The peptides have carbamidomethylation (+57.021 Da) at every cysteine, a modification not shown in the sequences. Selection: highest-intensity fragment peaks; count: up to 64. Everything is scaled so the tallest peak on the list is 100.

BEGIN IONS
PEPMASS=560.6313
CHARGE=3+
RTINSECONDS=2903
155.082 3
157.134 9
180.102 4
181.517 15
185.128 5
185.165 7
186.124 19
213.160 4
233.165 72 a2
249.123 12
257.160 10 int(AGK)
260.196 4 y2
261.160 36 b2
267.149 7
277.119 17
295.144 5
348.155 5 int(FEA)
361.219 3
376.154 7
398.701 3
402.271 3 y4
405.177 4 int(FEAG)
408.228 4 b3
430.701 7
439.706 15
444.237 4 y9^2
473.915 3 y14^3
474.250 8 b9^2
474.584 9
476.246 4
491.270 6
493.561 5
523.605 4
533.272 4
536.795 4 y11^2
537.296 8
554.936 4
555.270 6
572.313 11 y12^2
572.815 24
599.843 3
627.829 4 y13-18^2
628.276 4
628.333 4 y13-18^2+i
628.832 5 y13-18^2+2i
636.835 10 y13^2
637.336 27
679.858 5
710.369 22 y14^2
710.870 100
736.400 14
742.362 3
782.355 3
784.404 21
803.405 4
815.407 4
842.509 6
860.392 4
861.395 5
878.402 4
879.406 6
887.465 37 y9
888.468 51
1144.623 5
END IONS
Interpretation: LFFEAGKPGAMEAALK
Match probability: 0.99
Modifications: none
Molecular formula: C78H122N18O21S
Precursor mass error: -1.9 ppm
Intensity explained: 34%
Bond coverage: 8 of 15
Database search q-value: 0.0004
Neutral mass: 1678.872 Da
Order taken from the database: L1-F2, G6-K7, P8-G9, A10-E12, L15-K16

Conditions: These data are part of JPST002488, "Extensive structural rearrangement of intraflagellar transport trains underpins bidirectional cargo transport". The specimen is from Chlamydomonas reinhardtii. Sample conditions: strain: CC-4422 (dhc1b-3, mt+); genotype: dhc1b-3 temperature-sensitive dynein-2 heavy chain mutant; material: cilia; treatment: 34 °C for 10 hours, in situ DSSO cross-linking; medium: Tris-acetate-phosphate (TAP); extract: DSSO cross-linked peptides, size exclusion chromatography fraction; fraction: SEC C4. Digestion of the proteins employed trypsin. Recorded on Orbitrap Eclipse.